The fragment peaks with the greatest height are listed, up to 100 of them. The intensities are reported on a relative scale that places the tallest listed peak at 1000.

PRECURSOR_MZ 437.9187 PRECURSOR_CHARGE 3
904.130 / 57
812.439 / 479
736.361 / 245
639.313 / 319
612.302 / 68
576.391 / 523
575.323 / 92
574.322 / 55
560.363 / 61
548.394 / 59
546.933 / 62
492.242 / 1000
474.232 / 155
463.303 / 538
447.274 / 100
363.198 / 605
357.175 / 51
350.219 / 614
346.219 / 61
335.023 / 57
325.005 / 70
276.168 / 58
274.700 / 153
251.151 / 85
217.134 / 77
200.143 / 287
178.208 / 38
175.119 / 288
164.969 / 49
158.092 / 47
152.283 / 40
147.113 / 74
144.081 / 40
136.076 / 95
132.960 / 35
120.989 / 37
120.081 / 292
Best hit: LVHILPFESTR (99%)
Precursor error: -0.3 ppm
Matched intensity: 69%
Interpreted peaks:
  175.119 y1 +R
  276.168 y2 +T
  363.198 y3 +S
  492.242 y4 +E
  639.313 y5 +F
  736.361 y6 +P
  350.219 b3 +LVH
  463.303 b4 +I
  576.391 b5 +L
  158.092 y1-NH3
  474.232 y4-H2O
  548.394 a5
  251.151 int HI
  120.081 Imm-F

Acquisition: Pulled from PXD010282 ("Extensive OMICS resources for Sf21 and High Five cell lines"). The study's record names Spodoptera frugiperda and Trichoplusia ni. Sample details: strain: High Five; material: cells; extract: tryptic peptides, high pH reversed-phase prefractionated; method: MaxQuant Andromeda peak list, HCD FTMS. Digestion enzyme: trypsin. Fragment peaks have been charge-reduced to 1+ wherever their charge could be determined.